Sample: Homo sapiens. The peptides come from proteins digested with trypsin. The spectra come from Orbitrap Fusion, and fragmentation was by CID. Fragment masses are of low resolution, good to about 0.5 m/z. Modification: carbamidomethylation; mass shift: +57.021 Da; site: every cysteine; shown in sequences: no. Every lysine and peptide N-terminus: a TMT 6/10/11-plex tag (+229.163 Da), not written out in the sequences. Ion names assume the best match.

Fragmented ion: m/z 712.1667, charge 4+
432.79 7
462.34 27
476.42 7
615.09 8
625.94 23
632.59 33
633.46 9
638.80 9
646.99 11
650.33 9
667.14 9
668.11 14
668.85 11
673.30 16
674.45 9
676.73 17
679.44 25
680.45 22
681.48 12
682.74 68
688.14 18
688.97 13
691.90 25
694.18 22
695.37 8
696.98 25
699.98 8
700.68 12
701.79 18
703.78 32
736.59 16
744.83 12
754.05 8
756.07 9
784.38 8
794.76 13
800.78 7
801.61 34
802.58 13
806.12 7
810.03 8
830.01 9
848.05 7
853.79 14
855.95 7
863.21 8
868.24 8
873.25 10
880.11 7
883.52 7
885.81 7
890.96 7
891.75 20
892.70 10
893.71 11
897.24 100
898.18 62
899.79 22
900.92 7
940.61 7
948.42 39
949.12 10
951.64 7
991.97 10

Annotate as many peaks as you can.
b3++: 432.79
b4++: 476.42
y15+++: 632.59
b12+++: 682.74
b8++: 688.14
y11++: 736.59
y7-NH3: 784.38
y12++: 800.78
y7: 801.61
y7 M+1: 802.58
y14++: 899.79
y15++: 948.42
b4: 951.64

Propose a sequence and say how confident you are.
#1 KYNSPPTQLSLKPNSQSLR [95%]

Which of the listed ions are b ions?
b3, b4, b8 and b12.